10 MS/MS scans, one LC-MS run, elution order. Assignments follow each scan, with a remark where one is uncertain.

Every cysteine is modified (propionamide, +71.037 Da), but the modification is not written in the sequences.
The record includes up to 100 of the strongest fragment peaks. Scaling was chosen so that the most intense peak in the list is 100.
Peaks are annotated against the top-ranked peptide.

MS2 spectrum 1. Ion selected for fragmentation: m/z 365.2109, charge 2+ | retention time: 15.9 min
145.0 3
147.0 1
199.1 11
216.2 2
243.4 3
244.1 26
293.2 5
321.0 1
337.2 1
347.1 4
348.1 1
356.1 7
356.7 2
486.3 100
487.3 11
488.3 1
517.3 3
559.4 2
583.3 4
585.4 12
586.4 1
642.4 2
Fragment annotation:
145.0 b2
216.2 a3
244.1 b3
293.2 y5²⁺
486.3 y4
487.3 y4 M+1
583.3 b6
585.4 y5
586.4 y5 M+1
642.4 y6
Ranked matches:
1. SGVPLEK, 0.85
2. something else, 0.15
Modifications: none
Formula: C32H56N8O11
Precursor error: +0.5 ppm
Matched intensity: 82%
Stretches of unproven order: P4-E6

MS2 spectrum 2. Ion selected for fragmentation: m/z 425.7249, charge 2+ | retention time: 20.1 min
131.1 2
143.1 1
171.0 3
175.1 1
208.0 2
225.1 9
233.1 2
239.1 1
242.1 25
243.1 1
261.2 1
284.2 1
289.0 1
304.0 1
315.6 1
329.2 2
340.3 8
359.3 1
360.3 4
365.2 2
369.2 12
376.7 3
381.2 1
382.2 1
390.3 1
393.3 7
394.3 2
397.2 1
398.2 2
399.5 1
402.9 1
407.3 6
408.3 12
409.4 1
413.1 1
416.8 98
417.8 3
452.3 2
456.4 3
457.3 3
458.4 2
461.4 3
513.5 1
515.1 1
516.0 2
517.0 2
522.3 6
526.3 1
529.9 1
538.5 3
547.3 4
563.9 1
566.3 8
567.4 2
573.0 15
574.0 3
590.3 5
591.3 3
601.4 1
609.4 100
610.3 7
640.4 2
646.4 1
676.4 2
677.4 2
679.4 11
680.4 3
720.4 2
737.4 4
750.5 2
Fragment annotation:
225.1 b2-NH3
242.1 b2
329.2 b3
369.2 y6²⁺
393.3 y3
394.3 y3 M+1
416.8 parent-H2O²⁺
522.3 y4
609.4 y5
610.3 y5 M+1
676.4 b6
737.4 y6
Ranked matches:
1. LQSEFAR, 0.75
2. something else, 0.25

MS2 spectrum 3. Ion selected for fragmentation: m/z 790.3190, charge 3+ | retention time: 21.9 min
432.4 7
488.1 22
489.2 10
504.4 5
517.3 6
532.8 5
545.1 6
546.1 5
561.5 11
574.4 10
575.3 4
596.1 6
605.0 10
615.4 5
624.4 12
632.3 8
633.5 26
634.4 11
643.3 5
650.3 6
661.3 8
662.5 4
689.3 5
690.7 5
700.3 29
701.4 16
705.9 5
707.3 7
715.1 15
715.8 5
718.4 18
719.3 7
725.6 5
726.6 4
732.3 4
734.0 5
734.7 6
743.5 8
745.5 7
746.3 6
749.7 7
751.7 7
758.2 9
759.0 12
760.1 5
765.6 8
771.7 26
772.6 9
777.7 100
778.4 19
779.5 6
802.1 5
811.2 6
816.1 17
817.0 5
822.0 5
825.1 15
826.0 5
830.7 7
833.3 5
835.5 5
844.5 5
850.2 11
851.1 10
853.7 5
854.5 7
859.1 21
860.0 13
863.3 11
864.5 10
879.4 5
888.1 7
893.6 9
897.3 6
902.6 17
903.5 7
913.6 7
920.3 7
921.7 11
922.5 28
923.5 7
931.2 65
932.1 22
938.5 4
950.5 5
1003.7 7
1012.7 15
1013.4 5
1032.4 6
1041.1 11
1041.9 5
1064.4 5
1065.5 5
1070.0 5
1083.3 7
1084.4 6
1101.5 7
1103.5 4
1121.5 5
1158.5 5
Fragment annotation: none
Ranked matches: no confident match

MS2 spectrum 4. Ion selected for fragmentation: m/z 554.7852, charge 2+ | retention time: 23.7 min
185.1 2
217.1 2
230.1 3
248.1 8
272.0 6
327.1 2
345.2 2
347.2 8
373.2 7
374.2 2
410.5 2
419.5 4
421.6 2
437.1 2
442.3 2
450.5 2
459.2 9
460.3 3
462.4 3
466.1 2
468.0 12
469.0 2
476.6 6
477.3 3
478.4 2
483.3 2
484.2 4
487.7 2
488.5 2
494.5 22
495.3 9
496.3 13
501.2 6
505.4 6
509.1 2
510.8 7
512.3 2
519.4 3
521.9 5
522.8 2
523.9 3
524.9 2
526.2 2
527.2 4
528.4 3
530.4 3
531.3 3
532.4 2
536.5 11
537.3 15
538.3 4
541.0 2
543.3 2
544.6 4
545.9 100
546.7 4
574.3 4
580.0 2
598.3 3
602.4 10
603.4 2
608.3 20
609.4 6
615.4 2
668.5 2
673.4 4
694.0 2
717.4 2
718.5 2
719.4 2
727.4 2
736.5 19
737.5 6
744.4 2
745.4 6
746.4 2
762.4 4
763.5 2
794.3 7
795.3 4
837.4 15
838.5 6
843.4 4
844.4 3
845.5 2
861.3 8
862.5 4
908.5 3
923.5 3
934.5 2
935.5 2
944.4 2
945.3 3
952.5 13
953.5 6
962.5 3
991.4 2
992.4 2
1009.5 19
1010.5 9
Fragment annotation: none
Ranked matches: unidentified

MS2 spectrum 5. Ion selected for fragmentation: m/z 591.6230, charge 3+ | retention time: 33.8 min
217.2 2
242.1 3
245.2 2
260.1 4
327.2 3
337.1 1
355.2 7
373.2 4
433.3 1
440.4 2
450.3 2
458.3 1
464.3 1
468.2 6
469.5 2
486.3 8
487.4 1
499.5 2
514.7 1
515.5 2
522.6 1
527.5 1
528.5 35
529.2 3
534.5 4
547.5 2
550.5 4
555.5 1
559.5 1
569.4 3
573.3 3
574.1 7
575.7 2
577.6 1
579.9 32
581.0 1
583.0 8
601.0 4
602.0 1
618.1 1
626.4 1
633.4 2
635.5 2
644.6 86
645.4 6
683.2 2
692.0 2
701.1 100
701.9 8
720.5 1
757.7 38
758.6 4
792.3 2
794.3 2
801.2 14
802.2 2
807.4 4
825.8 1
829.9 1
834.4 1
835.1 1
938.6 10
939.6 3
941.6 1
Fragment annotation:
242.1 b3-H2O
260.1 b3
355.2 b4-H2O
468.2 b5-H2O
486.3 b5
487.4 b5 M+1
528.5 y15-H2O³⁺
550.5 y10²⁺
569.4 y5
573.3 b6
601.0 y11²⁺
644.6 y12²⁺
701.1 y13²⁺
757.7 y14²⁺
801.2 y15²⁺
Ranked matches:
1. DGSLISTATTEKDGSYK, 0.99
Modifications: none
Formula: C74H121N19O31
Precursor error: -0.2 ppm
Matched intensity: 67%
Stretches of unproven order: D1-G2, A8-K12, D13-K17

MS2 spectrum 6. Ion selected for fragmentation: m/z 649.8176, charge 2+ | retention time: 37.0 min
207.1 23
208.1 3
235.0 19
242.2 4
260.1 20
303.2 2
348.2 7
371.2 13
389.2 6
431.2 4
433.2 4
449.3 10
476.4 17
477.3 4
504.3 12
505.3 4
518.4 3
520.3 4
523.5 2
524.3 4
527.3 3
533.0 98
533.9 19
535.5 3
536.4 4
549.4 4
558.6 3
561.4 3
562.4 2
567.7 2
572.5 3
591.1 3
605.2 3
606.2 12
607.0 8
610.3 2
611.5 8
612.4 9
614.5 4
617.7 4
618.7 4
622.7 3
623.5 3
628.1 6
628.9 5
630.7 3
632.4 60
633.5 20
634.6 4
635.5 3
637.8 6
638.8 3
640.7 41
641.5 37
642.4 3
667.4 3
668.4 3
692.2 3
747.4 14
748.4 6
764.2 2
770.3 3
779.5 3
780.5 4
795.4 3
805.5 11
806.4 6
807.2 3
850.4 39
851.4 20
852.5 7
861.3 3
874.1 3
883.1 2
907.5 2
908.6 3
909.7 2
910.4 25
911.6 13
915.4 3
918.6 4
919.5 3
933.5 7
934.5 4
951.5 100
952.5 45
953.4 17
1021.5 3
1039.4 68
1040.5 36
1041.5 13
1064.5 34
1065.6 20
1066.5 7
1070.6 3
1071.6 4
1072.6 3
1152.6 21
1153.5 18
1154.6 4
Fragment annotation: none
Ranked matches: unidentified

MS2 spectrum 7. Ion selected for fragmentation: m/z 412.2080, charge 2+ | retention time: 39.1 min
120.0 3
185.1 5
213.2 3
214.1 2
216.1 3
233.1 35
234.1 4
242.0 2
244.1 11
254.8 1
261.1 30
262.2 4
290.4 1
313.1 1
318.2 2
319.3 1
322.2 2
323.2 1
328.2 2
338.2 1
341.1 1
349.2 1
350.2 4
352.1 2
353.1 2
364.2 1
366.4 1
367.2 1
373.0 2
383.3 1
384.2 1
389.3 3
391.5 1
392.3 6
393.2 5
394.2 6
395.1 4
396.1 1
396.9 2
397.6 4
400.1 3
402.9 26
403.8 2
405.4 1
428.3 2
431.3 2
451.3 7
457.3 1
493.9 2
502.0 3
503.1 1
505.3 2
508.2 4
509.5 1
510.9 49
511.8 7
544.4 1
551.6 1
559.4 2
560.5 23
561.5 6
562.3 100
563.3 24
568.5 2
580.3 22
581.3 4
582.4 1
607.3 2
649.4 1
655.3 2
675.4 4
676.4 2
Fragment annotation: none
Ranked matches: unidentified

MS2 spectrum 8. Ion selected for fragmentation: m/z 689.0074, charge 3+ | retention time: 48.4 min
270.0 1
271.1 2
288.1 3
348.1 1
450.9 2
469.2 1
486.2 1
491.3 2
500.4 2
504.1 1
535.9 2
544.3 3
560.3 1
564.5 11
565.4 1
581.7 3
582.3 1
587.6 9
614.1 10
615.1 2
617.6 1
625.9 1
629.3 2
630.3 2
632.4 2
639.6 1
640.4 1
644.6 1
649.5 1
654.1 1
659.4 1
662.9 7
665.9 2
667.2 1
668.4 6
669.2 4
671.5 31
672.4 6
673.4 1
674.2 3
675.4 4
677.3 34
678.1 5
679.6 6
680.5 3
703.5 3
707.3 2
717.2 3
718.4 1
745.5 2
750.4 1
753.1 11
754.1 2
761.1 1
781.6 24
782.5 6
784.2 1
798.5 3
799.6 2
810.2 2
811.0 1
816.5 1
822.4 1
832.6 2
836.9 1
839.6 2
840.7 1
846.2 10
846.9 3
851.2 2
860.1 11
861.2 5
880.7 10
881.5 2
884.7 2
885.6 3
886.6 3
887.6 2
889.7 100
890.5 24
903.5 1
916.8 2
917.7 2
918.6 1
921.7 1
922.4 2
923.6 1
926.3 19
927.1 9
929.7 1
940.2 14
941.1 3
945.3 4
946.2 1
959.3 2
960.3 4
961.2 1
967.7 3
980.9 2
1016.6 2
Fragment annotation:
535.9 y9²⁺
564.5 y10²⁺ or y15³⁺
614.1 y11²⁺
671.5 y12²⁺
753.1 y13²⁺
781.6 y14²⁺
846.2 y15²⁺
880.7 b16-H2O²⁺ or y16-H2O²⁺
889.7 y16²⁺ or b16²⁺
940.2 y17²⁺
Ranked matches:
1. WTSEGYDVGAVRDNINIR, 0.99
Modifications: none
Formula: C89H137N27O30
Precursor error: -1.0 ppm
Matched intensity: 44%
Stretches of unproven order: T2-S3, V8-G9, A10-R18

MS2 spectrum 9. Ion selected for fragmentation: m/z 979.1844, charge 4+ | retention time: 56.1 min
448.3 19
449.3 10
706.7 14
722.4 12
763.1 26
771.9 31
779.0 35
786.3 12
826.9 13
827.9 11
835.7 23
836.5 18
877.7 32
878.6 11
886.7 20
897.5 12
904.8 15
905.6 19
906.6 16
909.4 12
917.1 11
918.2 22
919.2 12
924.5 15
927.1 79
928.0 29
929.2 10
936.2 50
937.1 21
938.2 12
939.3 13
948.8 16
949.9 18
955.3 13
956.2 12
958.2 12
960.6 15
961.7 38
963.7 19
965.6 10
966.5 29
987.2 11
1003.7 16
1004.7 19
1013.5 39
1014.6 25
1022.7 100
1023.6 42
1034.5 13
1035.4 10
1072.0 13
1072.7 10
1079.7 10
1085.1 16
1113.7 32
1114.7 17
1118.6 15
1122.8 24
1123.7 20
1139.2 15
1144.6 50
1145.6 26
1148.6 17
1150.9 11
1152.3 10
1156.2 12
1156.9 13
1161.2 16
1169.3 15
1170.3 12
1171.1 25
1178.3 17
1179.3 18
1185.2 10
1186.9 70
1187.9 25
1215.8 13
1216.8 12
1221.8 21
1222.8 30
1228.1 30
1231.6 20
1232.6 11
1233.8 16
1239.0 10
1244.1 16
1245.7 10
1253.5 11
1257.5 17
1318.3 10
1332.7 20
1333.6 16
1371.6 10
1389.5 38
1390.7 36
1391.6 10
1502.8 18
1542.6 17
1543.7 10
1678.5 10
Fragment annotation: none
Ranked matches: unassigned

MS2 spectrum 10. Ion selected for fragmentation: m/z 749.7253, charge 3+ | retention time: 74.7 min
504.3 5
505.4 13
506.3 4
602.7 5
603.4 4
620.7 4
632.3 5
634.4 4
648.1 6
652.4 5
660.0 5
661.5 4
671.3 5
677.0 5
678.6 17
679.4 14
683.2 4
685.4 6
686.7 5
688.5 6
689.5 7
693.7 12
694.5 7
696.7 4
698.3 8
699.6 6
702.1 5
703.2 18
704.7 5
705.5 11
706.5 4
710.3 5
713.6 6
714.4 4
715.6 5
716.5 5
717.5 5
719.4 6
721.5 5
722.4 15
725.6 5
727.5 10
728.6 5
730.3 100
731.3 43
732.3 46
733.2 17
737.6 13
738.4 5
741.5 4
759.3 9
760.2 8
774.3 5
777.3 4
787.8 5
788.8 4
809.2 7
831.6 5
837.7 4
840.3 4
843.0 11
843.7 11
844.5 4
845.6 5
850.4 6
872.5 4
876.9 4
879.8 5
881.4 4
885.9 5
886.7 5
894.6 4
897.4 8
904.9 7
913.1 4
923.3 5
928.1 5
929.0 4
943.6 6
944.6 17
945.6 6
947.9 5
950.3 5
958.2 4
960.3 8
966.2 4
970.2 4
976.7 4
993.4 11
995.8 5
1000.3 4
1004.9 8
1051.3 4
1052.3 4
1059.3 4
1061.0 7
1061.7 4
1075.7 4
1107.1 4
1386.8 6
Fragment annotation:
603.4 b6
693.7 b13-H2O²⁺ or y13-NH3²⁺
698.3 b7-H2O
703.2 b13²⁺
716.5 b7
730.3 y7
731.3 y7 M+1
759.3 b14²⁺
843.7 y8
844.5 y8 M+1
845.6 b8
944.6 y9 or b9
993.4 y19-H2O²⁺ or y19-NH3²⁺
1075.7 b10
Ranked matches:
1. IMVTSALEVMDLTLPETANAK, 0.80
2. something else, 0.20

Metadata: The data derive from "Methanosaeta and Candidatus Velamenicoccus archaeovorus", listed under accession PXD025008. Sample details: run type: fraction series; organism: Methanosaeta and Candidatus Velamenicoccus archaeovorus (enrichment culture); material: cells; medium: methanogenic medium with limonene as carbon source; fraction: gel slice 02. Digestion protease: trypsin. Tandem mass spectra were obtained on LTQ Orbitrap Velos by means of CID fragmentation. MS2 resolution: low (0.5 m/z tolerance).